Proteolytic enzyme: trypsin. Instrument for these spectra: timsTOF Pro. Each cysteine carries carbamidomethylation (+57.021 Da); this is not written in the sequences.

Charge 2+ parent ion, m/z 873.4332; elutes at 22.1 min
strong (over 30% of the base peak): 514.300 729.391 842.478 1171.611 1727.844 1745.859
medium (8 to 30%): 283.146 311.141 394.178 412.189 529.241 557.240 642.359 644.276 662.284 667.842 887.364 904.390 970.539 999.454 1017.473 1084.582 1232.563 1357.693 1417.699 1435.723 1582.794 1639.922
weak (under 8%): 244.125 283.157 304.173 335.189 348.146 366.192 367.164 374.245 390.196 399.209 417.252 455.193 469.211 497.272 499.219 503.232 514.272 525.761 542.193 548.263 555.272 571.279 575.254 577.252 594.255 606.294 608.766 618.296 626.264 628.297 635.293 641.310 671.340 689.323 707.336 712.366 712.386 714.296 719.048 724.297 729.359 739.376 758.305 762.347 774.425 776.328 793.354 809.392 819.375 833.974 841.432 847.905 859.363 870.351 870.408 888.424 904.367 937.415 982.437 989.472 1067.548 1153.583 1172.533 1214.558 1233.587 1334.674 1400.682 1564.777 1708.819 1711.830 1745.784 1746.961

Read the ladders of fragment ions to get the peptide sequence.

At charge 2+, a precursor m/z of 873.4332 gives a neutral mass of 1744.852 Da.

In the y series, reading runs from the C-terminus and begins at water plus a proton (19.018):
y? 417.252: +398.234 = an unread stretch
y? 514.300: +97.048 = P
y? 642.359: +128.059 = Q
y? 729.391: +87.032 = S
y? 842.478: +113.087 = L/I
y? 970.539: +128.061 = Q
y? 1084.582: +114.043 = N
y? 1171.611: +87.029 = S
y? 1334.674: +163.063 = Y
y? 1435.723: +101.049 = T
y? 1582.794: +147.071 = F
Between the last y ion and the whole peptide (MH+): 163.07 = Y

Stepping through the b ions from the N-terminus, beginning from a proton (1.007):
b2 311.141: +310.134 = perhaps F + Y (order unknown)
b3 412.189: +101.048 = T
b4 575.254: +163.065 = Y
b5 662.284: +87.030 = S
b6 776.328: +114.044 = N
b7 904.390: +128.062 = Q
b8 1017.473: +113.083 = L/I
b10 1232.563: +215.090 = perhaps N + T, or Q + S (order unknown)

Sequence with mass gaps: YFTYSNQLSQP[gap 398.234]. L stands for leucine or isoleucine, which have the same mass.

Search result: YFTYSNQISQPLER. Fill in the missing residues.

398.234: LER, 398.228 by calculation
Whole peptide: calculated 1744.842 Da, measured 1744.852.

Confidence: 0.99
Identified fragments: {"729.39": "y6", "1745.86": "precursor", "514.30": "y4", "842.48": "y7", "1171.61": "y10", "1435.72": "y12", "642.36": "y5", "1084.58": "y9", "283.15": "a2", "412.19": "b3", "1017.47": "b8", "904.39": "b7", "311.14": "b2", "662.28": "b5", "394.18": "b3-H2O", "557.24": "b4-H2O", "1232.56": "b10", "970.54": "y8", "887.36": "b7-NH3", "999.45": "b8-H2O", "667.84": "y11^2", "644.28": "b5-H2O", "1582.79": "y13", "776.33": "b6", "417.25": "y3", "1334.67": "y11", "497.27": "y4-NH3", "1564.78": "y13-H2O", "712.37": "y6-NH3", "989.47": "a8", "575.25": "b4", "499.22": "FTYS internal", "1067.55": "y9-NH3", "1214.56": "b10-H2O"}